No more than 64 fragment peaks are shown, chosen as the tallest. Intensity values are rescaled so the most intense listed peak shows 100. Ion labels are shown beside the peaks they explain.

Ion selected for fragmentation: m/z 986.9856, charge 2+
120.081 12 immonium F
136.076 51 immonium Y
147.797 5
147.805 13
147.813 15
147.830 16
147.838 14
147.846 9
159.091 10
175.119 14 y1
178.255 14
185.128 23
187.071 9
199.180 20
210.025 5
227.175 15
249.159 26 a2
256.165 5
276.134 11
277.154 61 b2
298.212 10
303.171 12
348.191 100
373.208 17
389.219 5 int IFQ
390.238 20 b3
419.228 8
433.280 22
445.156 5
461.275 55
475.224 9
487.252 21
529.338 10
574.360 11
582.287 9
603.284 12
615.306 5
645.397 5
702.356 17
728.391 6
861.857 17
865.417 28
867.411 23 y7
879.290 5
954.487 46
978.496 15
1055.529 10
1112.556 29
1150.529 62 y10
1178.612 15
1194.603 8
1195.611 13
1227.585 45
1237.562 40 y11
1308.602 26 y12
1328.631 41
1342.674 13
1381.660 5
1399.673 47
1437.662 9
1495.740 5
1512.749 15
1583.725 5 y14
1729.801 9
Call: LYIFQASPADAGQYVC[Propionamide]R, long shot, 35%

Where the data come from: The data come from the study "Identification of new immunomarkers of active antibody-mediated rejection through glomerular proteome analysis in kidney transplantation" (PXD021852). The sample originates from Homo sapiens. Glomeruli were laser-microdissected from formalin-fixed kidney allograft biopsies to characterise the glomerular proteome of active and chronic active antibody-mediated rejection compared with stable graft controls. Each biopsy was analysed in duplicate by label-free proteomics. The enzyme used for digestion was trypsin. The experiment used Orbitrap Fusion Lumos as its mass spectrometer.